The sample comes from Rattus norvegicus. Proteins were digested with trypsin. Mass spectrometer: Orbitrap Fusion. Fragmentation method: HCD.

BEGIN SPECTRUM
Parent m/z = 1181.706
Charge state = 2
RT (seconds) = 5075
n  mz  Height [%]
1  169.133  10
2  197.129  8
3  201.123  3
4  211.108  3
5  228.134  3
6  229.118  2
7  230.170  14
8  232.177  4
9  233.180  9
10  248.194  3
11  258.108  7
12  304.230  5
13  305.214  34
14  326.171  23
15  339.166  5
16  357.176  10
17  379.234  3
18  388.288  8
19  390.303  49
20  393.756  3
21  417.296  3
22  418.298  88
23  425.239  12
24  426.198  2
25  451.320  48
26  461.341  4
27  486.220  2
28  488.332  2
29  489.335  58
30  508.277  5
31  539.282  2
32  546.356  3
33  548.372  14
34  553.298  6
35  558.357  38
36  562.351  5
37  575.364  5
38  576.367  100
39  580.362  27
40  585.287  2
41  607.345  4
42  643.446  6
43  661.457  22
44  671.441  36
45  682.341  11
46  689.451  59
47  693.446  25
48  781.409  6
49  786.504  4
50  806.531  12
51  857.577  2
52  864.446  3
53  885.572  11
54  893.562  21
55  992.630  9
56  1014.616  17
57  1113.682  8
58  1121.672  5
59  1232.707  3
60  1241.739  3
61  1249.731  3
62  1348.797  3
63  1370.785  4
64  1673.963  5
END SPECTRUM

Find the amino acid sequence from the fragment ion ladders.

Neutral mass 2361.397 Da (precursor m/z 1181.706, 2+).

The y series is read from the C-terminus and starts from water plus a proton (19.018):
y1 451.320: +432.302 = K(+304.21)
y2 580.362: +129.042 = E
y3 693.446: +113.084 = L/I
y4 806.531: +113.085 = L/I
y5 893.562: +87.031 = S
y6 992.630: +99.068 = V
y7 1121.672: +129.042 = E
y8 1249.731: +128.059 = Q
y9 1348.797: +99.066 = V
y? 1673.963: +325.166 = unidentified residues
Last y ion to whole peptide (MH+): 688.44 = unidentified residues

b series | from N-terminus | start H+ (1.007):
b1 418.298: +417.291 = L/I with the terminal +304.21
b2 489.335: +71.037 = A
b3 576.367: +87.032 = S
b4 689.451: +113.084 = L/I
b5 786.504: +97.053 = P
b6 885.572: +99.068 = V
b7 1014.616: +129.044 = E
b8 1113.682: +99.066 = V
b9 1241.739: +128.057 = Q
b10 1370.785: +129.046 = E

The spectrum matches (+304.21)-IASLPVEVQEVSLLEK(+304.21), whose calculated mass is 2361.402 Da. Note that the steps do not separate L from I.

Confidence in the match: 0.99
Assignments: {"b3": 576.367, "b1": 418.298, "b4": 689.451, "b2": 489.335, "a1": 390.303, "y1": 451.320, "b3-H2O": 558.357, "b4-H2O": 671.441, "intact tag": 305.214, "y2": 580.362, "y3": 693.446, "PVE internal": 326.171, "a4": 661.457, "y5": 893.562, "b7": 1014.616, "a3": 548.372, "y4": 806.531, "PVEV internal": 425.239, "b6": 885.572, "PVEVQE internal": 682.341, "PV-CO internal": 169.133, "EVQ internal": 357.176, "y6": 992.630, "PV internal": 197.129, "b8": 1113.682, "QE internal": 258.108, "PVEVQ internal": 553.298, "y7": 1121.672, "EVQ-H2O internal": 339.166, "y2-H2O": 562.351, "y12": 1673.963, "b10": 1370.785, "b5": 786.504, "a2": 461.341, "VQ internal": 228.134, "VE-H2O internal": 211.108, "y8-NH3": 1232.707, "b9": 1241.739, "y8": 1249.731, "y9": 1348.797, "SL internal": 201.123, "a6": 857.577, "EVQE internal": 486.220, "VE internal": 229.118}